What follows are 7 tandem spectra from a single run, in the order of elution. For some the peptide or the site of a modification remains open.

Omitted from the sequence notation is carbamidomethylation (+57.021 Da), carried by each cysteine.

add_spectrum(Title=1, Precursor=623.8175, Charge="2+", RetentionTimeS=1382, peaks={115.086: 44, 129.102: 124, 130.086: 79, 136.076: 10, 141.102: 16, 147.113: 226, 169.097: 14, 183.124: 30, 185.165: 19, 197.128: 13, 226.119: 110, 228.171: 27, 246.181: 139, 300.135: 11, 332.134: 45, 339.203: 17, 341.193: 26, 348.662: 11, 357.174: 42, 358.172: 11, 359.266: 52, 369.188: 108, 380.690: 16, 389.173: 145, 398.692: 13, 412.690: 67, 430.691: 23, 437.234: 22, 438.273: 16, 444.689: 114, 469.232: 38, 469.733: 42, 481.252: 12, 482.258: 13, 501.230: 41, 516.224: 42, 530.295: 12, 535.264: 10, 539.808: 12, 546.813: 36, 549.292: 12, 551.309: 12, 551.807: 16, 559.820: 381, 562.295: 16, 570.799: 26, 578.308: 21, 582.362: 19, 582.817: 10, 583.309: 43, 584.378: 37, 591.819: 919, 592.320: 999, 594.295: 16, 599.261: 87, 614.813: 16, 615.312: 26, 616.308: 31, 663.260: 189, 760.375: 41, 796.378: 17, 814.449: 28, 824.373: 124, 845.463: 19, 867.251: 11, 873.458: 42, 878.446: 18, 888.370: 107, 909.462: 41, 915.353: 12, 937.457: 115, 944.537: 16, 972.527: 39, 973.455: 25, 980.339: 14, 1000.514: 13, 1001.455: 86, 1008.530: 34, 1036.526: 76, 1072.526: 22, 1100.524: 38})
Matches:
- (+42.01)-RADMM(+15.99)PQLVK 30%
Labelled peaks: 592.320 (prec-CH4SO(2+) 13C) | 591.819 (prec-CH4SO(2+)) | 147.113 (y1) | 663.260 (b5) | 246.181 (y2) | 129.102 (y1-H2O) | 824.373 (b7-CH4SO) | 937.457 (b8-CH4SO) | 444.689 (b7(2+)) | 888.370 (b7) | 599.261 (b5-CH4SO) | 1001.455 (b8) | 130.086 (y1-NH3) | 1036.526 (b9-CH4SO) | 359.266 (y3) | 332.134 (b5(2+)) | 516.224 (b4) | 501.230 (b8(2+)) | 1100.524 (b9) | 584.378 (y5) | 228.171 (y2-H2O) | 973.455 (a8) | 1072.526 (a9) | 339.203 (int. PQL) | 614.813 (prec-H2O(2+)) | 438.273 (int. PQLV)

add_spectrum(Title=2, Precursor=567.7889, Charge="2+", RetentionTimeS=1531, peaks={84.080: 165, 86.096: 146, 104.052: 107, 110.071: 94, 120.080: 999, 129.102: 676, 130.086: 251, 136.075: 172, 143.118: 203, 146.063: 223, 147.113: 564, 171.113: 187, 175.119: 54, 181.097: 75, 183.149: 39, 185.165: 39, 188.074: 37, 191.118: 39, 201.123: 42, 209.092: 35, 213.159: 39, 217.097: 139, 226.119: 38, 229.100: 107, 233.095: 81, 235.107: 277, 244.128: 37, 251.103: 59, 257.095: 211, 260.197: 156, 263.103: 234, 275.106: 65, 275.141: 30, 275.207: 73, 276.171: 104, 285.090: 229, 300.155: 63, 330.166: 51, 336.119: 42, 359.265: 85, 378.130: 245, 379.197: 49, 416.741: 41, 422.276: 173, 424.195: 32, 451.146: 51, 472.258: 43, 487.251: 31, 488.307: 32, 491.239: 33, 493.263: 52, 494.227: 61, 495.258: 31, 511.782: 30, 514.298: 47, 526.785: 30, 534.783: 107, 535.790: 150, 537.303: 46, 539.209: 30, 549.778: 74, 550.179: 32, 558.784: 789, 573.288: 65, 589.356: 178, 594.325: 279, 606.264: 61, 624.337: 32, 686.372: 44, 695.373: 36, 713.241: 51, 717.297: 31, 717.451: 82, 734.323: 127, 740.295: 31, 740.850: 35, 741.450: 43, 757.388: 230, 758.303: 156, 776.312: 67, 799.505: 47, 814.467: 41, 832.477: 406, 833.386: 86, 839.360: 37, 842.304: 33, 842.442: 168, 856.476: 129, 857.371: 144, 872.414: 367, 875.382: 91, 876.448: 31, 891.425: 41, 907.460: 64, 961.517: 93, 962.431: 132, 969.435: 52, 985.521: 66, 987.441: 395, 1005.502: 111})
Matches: not identified

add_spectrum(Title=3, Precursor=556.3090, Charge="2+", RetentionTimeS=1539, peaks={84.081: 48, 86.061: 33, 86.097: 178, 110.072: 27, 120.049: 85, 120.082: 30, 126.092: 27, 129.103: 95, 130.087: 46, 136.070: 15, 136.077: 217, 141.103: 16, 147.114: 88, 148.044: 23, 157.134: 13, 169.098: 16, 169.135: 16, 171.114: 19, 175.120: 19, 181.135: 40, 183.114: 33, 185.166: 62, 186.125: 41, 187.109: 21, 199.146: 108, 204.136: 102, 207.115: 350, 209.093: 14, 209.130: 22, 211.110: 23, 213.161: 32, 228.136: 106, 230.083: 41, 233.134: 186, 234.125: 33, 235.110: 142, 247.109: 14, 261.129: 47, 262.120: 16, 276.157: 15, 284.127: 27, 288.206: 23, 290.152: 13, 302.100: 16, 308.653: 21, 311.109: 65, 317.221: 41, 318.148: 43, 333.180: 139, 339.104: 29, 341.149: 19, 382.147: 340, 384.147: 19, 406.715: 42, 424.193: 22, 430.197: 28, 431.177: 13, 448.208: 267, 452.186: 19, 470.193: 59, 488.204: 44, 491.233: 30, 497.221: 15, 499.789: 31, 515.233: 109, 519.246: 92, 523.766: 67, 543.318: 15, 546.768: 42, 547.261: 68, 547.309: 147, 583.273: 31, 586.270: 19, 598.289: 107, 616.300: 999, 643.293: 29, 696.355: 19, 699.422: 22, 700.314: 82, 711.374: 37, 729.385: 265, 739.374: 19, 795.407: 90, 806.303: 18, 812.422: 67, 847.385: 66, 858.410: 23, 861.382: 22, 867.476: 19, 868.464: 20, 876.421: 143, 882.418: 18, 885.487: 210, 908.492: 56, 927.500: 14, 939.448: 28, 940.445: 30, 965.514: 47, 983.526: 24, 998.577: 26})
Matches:
- (+42.01)-ALGERPEIGK 85%
Chemical formula: C48H82N14O16; Intensity explained: 22%; Order not fixed by the main ion series: G3-E4, P6-E7
Labelled peaks: 885.487 (y8) | 86.097 (immonium L/I) | 547.309 (prec-H2O(2+)) | 199.146 (a2) | 204.136 (y2) | 129.103 (y1-H2O) | 795.407 (b7) | 147.114 (y1) | 908.492 (b8) | 84.081 (immonium K-NH3) | 965.514 (b9) | 130.087 (y1-NH3) | 317.221 (y3) | 186.125 (y2-H2O) | 86.061 (a1) | 499.789 (y9(2+)) | 998.577 (y9) | 699.422 (y6) | 209.130 (b2-H2O) | 187.109 (y2-NH3) | 868.464 (y8-NH3) | 867.476 (y8-H2O) | 543.318 (y5)

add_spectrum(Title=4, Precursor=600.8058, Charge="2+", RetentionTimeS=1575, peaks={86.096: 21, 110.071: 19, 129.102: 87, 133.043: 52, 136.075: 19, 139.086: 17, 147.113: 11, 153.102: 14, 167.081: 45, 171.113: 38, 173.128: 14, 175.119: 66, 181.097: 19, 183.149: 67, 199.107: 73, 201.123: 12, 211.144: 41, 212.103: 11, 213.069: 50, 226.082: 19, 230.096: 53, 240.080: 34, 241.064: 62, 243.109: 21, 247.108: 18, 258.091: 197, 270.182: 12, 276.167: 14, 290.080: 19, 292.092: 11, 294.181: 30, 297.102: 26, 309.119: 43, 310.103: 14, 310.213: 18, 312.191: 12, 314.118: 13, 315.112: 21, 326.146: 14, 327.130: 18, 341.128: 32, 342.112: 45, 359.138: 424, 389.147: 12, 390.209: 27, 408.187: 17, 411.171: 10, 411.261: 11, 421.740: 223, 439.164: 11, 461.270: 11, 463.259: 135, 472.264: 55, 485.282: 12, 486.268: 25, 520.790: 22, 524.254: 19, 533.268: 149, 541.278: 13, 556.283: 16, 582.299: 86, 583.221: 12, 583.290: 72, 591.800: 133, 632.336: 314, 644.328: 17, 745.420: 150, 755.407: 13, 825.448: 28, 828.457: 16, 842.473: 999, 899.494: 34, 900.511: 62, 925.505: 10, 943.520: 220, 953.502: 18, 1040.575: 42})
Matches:
- CPTPIVE(+14.02)NTR 90%
Chemical formula: C50H85N15O17S; Intensity explained: 77%; Order not fixed by the main ion series: none
Labelled peaks: 842.473 (y7) | 359.138 (b3) | 632.336 (y5) | 421.740 (y7(2+)) | 943.520 (y8) | 258.091 (b2) | 745.420 (y6) | 533.268 (y4) | 463.259 (y8-H2O(2+)) | 591.800 (prec-H2O(2+)) | 199.107 (int. PT) | 183.149 (int. PI-CO) | 175.119 (y1) | 472.264 (y8(2+)) | 230.096 (a2) | 133.043 (a1) | 1040.575 (y9) | 211.144 (int. PI) | 171.113 (int. PT-CO) | 240.080 (b2-H2O) | 341.128 (b3-H2O) | 294.181 (int. TPI-H2O) | 825.448 (y7-NH3) | 390.209 (y3) | 520.790 (y9(2+)) | 86.096 (immonium L/I) | 181.097 (int. PT-H2O) | 310.213 (int. PIV) | 276.167 (y2) | 312.191 (int. TPI) | 411.261 (int. TPIV) | 925.505 (y8-H2O)

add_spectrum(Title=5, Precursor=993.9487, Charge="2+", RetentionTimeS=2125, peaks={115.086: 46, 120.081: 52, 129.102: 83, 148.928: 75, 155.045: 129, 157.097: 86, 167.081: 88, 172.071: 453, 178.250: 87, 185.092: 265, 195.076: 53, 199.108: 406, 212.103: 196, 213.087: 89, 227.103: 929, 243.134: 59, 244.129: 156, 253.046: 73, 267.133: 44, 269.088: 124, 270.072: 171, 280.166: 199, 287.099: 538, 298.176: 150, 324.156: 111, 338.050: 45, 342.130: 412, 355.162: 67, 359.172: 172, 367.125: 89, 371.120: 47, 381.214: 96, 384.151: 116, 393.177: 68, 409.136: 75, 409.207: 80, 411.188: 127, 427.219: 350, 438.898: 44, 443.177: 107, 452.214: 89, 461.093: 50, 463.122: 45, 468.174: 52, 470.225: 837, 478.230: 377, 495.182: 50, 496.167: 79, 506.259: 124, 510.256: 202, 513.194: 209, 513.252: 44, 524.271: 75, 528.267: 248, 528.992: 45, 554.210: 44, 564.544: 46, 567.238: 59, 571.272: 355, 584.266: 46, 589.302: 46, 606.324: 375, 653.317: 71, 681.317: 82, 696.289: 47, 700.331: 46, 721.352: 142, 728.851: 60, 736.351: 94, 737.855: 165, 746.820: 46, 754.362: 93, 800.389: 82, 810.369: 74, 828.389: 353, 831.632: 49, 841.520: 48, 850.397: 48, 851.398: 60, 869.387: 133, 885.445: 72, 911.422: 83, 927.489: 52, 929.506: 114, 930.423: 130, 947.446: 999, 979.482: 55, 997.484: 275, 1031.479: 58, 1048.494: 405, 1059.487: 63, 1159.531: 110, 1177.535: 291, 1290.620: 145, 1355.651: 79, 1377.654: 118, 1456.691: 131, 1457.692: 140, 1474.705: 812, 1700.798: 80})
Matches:
- NGDPEPSIETPEDKPNFT 99%
Chemical formula: C85H127N21O34; Intensity explained: 75%; Peptide ends: one end was not made by the enzyme; Order not fixed by the main ion series: N1-G2, P15-N16, F17-T18
Labelled peaks: 947.446 (y8) | 227.103 (int. PE) | 470.225 (int. PEDK) | 1474.705 (y13) | 287.099 (b3) | 172.071 (b2) | 342.130 (int. DPE) | 199.108 (int. TP) | 1048.494 (y9) | 478.230 (y4) | 606.324 (y5) | 427.219 (int. EPSI) | 1177.535 (y10) | 185.092 (int. PS) | 528.267 (int. PSIET) | 513.194 (b5) | 280.166 (int. PSI-H2O) | 212.103 (int. PN) | 359.172 (int. PNF) | 270.072 (b3-NH3) | 737.855 (y13(2+)) | 244.129 (int. DK) | 298.176 (int. PSI) | 1290.620 (y11) | 721.352 (y6) | 1457.692 (y13-H2O 13C) | 1456.691 (y13-H2O) | 930.423 (y8-NH3) | 155.045 (b2-NH3) | 411.188 (int. PEPS) | 269.088 (b3-H2O) | 1377.654 (y12) | 384.151 (b4) | 324.156 (int. PEP) | 1159.531 (y10-H2O) | 443.177 (int. TPED) | 213.087 (int. DP) | 367.125 (b4-NH3) | 167.081 (int. PS-H2O) | 157.097 (int. PS-CO) | 681.317 (int. PEDKPN) | 1700.798 (y15) | 496.167 (b5-NH3) | 524.271 (int. PEPSI) | 810.369 (b8) | 653.317 (int. PEPSIE) | 728.851 (y13-H2O(2+)) | 243.134 (int. IE) | 120.081 (immonium F) | 495.182 (b5-H2O) | 850.397 (y7) | 746.820 (b14-NH3(2+)) | 589.302 (y5-NH3) | 267.133 (y2)

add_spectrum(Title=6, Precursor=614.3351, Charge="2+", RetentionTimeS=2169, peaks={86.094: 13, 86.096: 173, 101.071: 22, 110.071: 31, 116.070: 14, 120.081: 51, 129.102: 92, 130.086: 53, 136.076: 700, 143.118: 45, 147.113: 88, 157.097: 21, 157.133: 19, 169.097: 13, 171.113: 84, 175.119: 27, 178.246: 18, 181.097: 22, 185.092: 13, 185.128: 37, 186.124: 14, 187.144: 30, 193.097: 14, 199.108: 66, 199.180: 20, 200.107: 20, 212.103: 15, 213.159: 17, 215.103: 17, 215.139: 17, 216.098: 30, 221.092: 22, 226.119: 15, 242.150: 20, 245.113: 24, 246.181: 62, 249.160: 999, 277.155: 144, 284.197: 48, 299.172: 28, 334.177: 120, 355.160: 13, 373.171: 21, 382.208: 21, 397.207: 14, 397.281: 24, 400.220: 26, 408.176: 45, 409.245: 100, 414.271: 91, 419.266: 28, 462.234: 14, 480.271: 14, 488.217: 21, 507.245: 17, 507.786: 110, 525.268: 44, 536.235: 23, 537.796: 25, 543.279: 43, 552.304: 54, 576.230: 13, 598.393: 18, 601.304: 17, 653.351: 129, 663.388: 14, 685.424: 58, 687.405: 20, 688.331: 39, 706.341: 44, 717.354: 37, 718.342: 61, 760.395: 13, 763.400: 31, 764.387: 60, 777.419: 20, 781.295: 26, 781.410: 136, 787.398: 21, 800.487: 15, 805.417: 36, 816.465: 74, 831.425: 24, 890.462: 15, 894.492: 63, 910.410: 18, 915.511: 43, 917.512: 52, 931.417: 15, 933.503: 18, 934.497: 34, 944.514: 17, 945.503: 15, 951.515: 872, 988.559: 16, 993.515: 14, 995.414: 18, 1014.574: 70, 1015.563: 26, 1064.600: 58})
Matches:
- YIGLQTE(+14.02)YVK 90%
Chemical formula: C58H90N12O17; Intensity explained: 70%; Order not fixed by the main ion series: none
Labelled peaks: 249.160 (a2) | 951.515 (y8) | 136.076 (immonium Y) | 86.096 (immonium L/I) | 277.155 (b2) | 781.410 (y6) | 653.351 (y5) | 334.177 (b3) | 409.245 (y3) | 129.102 (y1-H2O) | 147.113 (y1) | 171.113 (int. IG) | 894.492 (y7) | 246.181 (y2) | 764.387 (y6-NH3) | 1064.600 (y9) | 552.304 (y4) | 130.086 (y1-NH3) | 284.197 (int. IGL) | 143.118 (int. IG-CO) | 408.176 (int. TE(+14.02)Y) | 934.497 (y8-NH3) | 763.400 (y6-H2O) | 299.172 (int. GLQ) | 400.220 (int. GLQT) | 245.113 (int. TE(+14.02)) | 536.235 (int. QTE(+14.02)Y) | 101.071 (immonium Q) | 373.171 (int. QTE(+14.02)) | 242.150 (int. LQ) | 933.503 (y8-H2O) | 507.245 (int. TE(+14.02)YV) | 355.160 (int. QTE(+14.02)-H2O)

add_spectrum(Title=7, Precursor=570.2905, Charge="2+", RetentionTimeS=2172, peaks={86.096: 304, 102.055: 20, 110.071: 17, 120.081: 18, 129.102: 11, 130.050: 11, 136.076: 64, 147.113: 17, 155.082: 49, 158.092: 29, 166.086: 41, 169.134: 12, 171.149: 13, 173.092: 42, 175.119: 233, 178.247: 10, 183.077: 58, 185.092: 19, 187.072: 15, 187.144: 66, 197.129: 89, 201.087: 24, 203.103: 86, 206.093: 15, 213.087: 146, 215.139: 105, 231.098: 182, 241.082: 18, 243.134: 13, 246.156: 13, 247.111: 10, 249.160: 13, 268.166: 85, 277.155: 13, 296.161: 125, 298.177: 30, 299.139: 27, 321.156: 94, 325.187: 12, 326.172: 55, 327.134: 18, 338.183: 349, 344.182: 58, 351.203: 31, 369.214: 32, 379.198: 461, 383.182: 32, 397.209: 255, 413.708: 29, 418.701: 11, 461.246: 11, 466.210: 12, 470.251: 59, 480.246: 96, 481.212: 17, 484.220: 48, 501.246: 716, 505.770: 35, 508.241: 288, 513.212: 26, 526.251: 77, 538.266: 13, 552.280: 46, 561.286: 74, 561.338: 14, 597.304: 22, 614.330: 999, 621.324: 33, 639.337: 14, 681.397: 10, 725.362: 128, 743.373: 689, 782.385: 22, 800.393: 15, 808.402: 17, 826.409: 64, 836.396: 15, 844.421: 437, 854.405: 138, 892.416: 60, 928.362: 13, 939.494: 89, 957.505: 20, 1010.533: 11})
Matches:
- EALT(-18.01)ELYYR 80%
Labelled peaks: 614.330 (y4) | 501.246 (y3) | 743.373 (y5) | 379.198 (b4-H2O) | 338.183 (y2) | 86.096 (immonium L/I) | 508.241 (b5-H2O) | 397.209 (b4) | 175.119 (y1) | 213.087 (int. T(-18.01)E) | 725.362 (y5-H2O) | 296.161 (b3-H2O) | 215.139 (int. EL-CO) | 321.156 (y2-NH3) | 939.494 (y7) | 197.129 (int. LT(-18.01)) | 268.166 (int. ALT(-18.01)) | 526.251 (b5) | 561.286 (prec-H2O(2+)) | 136.076 (immonium Y) | 826.409 (y6) | 470.251 (y7(2+)) | 183.077 (b2-H2O) | 326.172 (int. LT(-18.01)E) | 484.220 (y3-NH3) | 173.092 (a2) | 505.770 (y8(2+)) | 621.324 (b6-H2O) | 369.214 (a4) | 158.092 (y1-NH3) | 413.708 (y6(2+)) | 299.139 (int. YY-CO) | 201.087 (b2) | 597.304 (y4-NH3) | 102.055 (a1) | 185.092 (int. T(-18.01)E-CO) | 327.134 (int. YY) | 808.402 (y6-H2O) | 639.337 (b6) | 277.155 (int. LY) | 249.160 (int. LY-CO) | 243.134 (int. EL) | 169.134 (int. LT(-18.01)-CO) | 461.246 (y7-H2O(2+)) | 1010.533 (y8)

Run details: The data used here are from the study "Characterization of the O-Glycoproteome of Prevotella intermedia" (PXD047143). The sample was prepared from Prevotella intermedia ATCC 25611 = DSM 20706. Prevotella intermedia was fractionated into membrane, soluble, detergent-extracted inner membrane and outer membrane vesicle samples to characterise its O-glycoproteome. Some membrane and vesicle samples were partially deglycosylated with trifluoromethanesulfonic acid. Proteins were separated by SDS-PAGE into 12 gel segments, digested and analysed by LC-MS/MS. Recorded for this sample: strain: ATCC 25611. The protein sample was treated with trypsin for digestion. Acquired on Orbitrap Fusion Lumos.